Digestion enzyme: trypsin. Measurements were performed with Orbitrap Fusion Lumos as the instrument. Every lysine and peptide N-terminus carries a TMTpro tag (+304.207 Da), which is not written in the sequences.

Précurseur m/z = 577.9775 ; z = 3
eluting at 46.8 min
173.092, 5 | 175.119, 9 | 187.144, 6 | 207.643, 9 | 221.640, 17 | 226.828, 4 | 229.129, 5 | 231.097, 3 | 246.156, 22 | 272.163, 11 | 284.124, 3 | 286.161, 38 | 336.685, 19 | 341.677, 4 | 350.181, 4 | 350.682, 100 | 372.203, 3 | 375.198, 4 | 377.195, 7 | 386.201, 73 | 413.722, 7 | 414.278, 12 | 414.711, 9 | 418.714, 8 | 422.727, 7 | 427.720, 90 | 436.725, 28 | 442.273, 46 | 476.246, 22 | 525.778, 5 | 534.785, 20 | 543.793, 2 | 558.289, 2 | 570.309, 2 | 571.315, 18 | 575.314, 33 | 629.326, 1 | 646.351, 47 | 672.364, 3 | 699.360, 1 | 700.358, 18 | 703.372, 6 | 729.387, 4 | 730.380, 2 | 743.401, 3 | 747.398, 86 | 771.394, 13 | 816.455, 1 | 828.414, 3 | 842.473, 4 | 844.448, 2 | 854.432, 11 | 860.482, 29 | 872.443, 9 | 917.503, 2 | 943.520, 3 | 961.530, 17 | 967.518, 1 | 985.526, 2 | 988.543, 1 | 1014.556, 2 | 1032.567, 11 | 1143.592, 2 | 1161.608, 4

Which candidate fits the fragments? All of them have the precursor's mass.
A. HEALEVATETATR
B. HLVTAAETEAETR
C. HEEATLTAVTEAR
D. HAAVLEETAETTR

Answer: C
The matched b and y ions number 7 for A, 4 for B, 23 for C and 3 for D.

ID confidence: 0.99
Assignments: internal AT 173.09, y1 175.12, b1++ 221.64, y2-NH3 229.13, internal TE 231.10, y2 246.16, b2++ 286.16, b3-H2O++ 341.68, b3++ 350.68, y3 375.20, b4-H2O++ 377.20, b4++ 386.20, a1 414.28, b5-H2O++ 427.72, b5++ 436.73, b1 442.27, y4 476.25, b7-H2O++ 534.79, b7++ 543.79, y5-NH3 558.29, b8-H2O++ 570.31, b2 571.32, y5 575.31, y6-NH3 629.33, y6 646.35, a3 672.36, b3 700.36, y7-H2O 729.39, a4 743.40, y7 747.40, b4 771.39, y8-H2O 842.47, a5 844.45, b5-H2O 854.43, y8 860.48, b5 872.44, y9-H2O 943.52, y9 961.53, b6-H2O 967.52, b6 985.53, y10-H2O 1014.56, y10 1032.57, y11-H2O 1143.59, y11 1161.61